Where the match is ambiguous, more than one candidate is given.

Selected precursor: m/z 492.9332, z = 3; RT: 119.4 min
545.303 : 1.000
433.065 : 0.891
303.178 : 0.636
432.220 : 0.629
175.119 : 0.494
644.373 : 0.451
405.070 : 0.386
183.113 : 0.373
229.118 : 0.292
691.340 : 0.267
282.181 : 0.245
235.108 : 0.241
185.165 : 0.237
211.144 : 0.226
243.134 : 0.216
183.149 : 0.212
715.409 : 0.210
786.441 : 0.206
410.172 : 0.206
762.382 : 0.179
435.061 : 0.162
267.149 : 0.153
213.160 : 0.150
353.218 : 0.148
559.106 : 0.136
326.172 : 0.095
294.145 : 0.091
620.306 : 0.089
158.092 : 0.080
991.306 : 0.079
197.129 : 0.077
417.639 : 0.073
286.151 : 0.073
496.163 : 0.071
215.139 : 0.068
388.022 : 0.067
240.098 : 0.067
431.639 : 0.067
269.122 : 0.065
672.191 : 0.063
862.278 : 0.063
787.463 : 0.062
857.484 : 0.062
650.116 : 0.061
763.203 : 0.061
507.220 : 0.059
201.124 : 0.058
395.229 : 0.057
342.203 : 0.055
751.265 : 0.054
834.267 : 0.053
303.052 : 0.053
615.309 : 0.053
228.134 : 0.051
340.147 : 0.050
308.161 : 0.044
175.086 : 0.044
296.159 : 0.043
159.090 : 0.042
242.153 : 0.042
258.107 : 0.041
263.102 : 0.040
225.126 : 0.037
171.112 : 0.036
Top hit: FFDPLAAAVIEQR (confidence 99%)
Precursor mass error: +0.3 ppm; Species: Ruegeria pomeroyi; Measured neutral mass: 1475.778 Da
Interpreted peaks: 545.303 -> y4 | 303.178 -> y2 | 432.220 -> y3 | 175.119 -> y1 | 644.373 -> y5 | 691.340 -> b6 | 282.181 -> int(PLA) | 235.108 -> int(FD-CO) | 185.165 -> int(VI-CO) | 211.144 -> int(PL) | 243.134 -> int(IE) | 183.149 -> int(PL-CO) | 715.409 -> y6 | 786.441 -> y7 | 410.172 -> b3 | 762.382 -> b7 | 267.149 -> a2 | 213.160 -> int(VI) | 353.218 -> int(PLAA) | 326.172 -> int(DPL) | 620.306 -> b5 | 158.092 -> y1-NH3 | 286.151 -> y2-NH3 | 215.139 -> int(IE-CO) | 240.098 -> int(EQ-H2O) | 857.484 -> y8 | 507.220 -> b4 | 342.203 -> int(VIE) | 258.107 -> int(EQ) | 263.102 -> int(FD) | 171.112 -> int(AV)

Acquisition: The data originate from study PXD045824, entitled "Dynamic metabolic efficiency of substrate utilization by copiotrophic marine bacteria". Organisms in this study: Alteromonas macleodii and Ruegeria pomeroyi DSS-3. The sample: strain: DSS-3; material: cells; medium: acetate. For digestion, trypsin was used. Note that the instrument was Orbitrap Fusion.